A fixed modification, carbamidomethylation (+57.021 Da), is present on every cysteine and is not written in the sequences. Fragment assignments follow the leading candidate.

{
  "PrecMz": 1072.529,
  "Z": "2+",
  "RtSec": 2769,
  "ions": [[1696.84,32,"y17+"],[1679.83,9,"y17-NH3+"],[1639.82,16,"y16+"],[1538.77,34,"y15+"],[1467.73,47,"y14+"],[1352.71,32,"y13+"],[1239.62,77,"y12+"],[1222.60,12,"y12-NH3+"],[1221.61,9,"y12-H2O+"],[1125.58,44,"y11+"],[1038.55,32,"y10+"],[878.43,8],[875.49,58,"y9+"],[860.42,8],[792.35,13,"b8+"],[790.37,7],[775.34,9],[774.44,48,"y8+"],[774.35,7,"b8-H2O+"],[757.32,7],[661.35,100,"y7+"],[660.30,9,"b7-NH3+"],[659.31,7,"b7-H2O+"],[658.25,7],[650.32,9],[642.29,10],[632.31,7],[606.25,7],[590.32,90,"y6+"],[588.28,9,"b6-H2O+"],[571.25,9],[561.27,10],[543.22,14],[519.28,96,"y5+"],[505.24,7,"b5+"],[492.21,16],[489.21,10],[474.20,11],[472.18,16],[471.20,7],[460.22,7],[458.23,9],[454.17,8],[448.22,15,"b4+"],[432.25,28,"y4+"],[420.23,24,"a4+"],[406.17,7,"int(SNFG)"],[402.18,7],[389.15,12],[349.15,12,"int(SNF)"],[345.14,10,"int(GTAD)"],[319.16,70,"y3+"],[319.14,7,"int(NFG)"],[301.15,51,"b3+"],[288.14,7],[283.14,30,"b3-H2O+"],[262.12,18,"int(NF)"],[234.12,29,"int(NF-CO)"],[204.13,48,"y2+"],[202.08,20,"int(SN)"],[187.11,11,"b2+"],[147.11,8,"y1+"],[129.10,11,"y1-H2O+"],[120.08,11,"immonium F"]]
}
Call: VSNFGTADINSYTLAASIDGK
How sure: confident
Elemental formula: C93H146N24O34
Monoisotopic mass: 2143.0433 Da
Share of listed intensity explained: 84%
Bonds covered: 19 of 20
Measured neutral mass: 2143.043 Da
Specificity: one end was not made by the enzyme
Stretches of unproven order: V1-S2

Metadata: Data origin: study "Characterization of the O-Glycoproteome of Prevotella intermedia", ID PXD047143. This one is from Prevotella intermedia ATCC 25611 = DSM 20706. Recorded for this sample: strain: ATCC 25611. Digestion was done with trypsin. Run on Orbitrap Fusion Lumos.